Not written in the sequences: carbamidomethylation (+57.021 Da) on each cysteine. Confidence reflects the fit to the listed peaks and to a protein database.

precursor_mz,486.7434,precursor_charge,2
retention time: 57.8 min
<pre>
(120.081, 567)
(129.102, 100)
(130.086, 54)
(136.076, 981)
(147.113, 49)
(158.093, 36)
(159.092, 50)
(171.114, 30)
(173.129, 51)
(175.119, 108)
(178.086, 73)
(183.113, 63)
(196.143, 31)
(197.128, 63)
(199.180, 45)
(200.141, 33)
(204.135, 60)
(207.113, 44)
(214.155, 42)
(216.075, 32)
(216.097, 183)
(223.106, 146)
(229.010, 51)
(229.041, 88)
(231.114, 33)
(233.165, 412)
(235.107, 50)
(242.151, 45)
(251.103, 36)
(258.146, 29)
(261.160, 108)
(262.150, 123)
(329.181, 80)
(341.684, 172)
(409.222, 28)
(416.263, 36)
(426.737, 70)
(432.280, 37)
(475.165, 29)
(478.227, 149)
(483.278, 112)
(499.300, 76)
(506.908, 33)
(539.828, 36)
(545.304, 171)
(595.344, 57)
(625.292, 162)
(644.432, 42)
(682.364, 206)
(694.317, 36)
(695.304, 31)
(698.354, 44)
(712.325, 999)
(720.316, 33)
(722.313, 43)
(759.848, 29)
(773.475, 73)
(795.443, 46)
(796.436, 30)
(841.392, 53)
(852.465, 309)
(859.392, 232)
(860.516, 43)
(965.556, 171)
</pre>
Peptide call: LFSFSESR, probability 99%
Molecular formula: C44H65N11O14
Mass error: +1.0 ppm
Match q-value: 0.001
Protein match: Dedicator of cytokinesis protein 3 (DOCK3, Q8IZD9)
Protein positions: 845-852
Observed mass: 971.472 Da
Order not shown by the fragments: S5-E6
Fragment matches:
<pre>
(120.081, 567) <imm F>
(129.102, 100) <none>
(130.086, 54) <none>
(136.076, 981) <none>
(147.113, 49) <none>
(158.093, 36) <y1-NH3>
(159.092, 50) <none>
(171.114, 30) <none>
(173.129, 51) <none>
(175.119, 108) <y1>
(178.086, 73) <none>
(183.113, 63) <none>
(196.143, 31) <none>
(197.128, 63) <none>
(199.180, 45) <none>
(200.141, 33) <none>
(204.135, 60) <none>
(207.113, 44) <int(FS-CO)>
(214.155, 42) <none>
(216.075, 32) <none>
(216.097, 183) <none>
(223.106, 146) <none>
(229.010, 51) <none>
(229.041, 88) <none>
(231.114, 33) <none>
(233.165, 412) <a2>
(235.107, 50) <int(FS)>
(242.151, 45) <none>
(251.103, 36) <none>
(258.146, 29) <none>
(261.160, 108) <b2>
(262.150, 123) <y2>
(329.181, 80) <none>
(341.684, 172) <none>
(409.222, 28) <none>
(416.263, 36) <none>
(426.737, 70) <none>
(432.280, 37) <none>
(475.165, 29) <none>
(478.227, 149) <y4>
(483.278, 112) <none>
(499.300, 76) <none>
(506.908, 33) <none>
(539.828, 36) <none>
(545.304, 171) <none>
(595.344, 57) <none>
(625.292, 162) <y5>
(644.432, 42) <none>
(682.364, 206) <none>
(694.317, 36) <y6-H2O>
(695.304, 31) <y6-NH3>
(698.354, 44) <none>
(712.325, 999) <y6>
(720.316, 33) <none>
(722.313, 43) <none>
(759.848, 29) <none>
(773.475, 73) <none>
(795.443, 46) <none>
(796.436, 30) <none>
(841.392, 53) <none>
(852.465, 309) <none>
(859.392, 232) <y7>
(860.516, 43) <none>
(965.556, 171) <none>
</pre>
Likely co-fragmented peptide: YSQLLGLHEQLR, charge 3, m/z 486.27; its peaks: b2 251.10, y3 416.26, y4 545.30, y5 682.36, y6 795.44, y7 852.47, y8 965.56

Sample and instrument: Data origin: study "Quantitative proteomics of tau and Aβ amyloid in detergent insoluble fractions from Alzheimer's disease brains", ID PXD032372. organism=Homo sapiens. Conditions of this sample: material: frontal cortex; clinical group: Alzheimer's disease. The proteins had been digested by trypsin. The spectra come from Orbitrap Eclipse, and fragmentation was by HCD.